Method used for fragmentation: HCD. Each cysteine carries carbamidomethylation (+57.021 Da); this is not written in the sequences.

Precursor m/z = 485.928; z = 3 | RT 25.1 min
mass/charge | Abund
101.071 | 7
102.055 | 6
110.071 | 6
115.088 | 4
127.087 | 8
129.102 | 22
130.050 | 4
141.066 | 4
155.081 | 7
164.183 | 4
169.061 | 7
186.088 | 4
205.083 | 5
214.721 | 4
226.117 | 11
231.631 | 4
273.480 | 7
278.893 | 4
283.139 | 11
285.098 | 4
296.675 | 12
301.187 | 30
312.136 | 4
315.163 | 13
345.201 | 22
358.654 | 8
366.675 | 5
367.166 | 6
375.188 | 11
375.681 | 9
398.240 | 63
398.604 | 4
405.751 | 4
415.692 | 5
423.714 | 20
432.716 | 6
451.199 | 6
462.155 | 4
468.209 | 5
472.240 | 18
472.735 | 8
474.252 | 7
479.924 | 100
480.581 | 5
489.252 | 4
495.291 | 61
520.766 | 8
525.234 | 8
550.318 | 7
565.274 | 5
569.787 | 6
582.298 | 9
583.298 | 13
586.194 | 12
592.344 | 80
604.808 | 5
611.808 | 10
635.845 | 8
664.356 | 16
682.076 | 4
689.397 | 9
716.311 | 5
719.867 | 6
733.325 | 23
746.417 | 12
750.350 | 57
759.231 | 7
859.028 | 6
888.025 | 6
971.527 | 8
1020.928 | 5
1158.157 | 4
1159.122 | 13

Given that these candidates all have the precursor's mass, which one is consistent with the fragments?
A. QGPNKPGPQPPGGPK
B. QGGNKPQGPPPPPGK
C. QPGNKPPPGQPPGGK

Choice B, QGGNKPQGPPPPPGK. Matched b and y ion counts: 5 for A, 15 for B and 3 for C.

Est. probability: 99%
What each peak is: y3 at 301.187 | y4 at 398.240 | y5 at 495.291 | y6 at 592.344 | y6 2+ at 296.675 | y7 at 689.397 | y7 2+ at 345.201 | y8 at 746.417 | y10 at 971.527 | y11 2+ at 550.318 | y13 2+ at 635.845 | y14 2+ at 664.356 | b2 at 186.088 | b6 at 582.298 | b9 2+ at 432.716 | y1-H2O at 129.102 | b2-NH3 at 169.061 | b6-NH3 at 565.274 | b6-NH3 2+ at 283.139 | b8-NH3 at 750.350 | b8-H2O 2+ at 375.188 | b8-NH3 2+ at 375.681 | b9-H2O 2+ at 423.714 | b10-H2O 2+ at 472.240 | b10-NH3 2+ at 472.735 | b11-H2O 2+ at 520.766 | b12-NH3 2+ at 569.787 | a1 at 101.071 | parent-H2O 3+ at 479.924 | int. GP-CO at 127.087 | int. GP at 155.081 | int. PQ at 226.117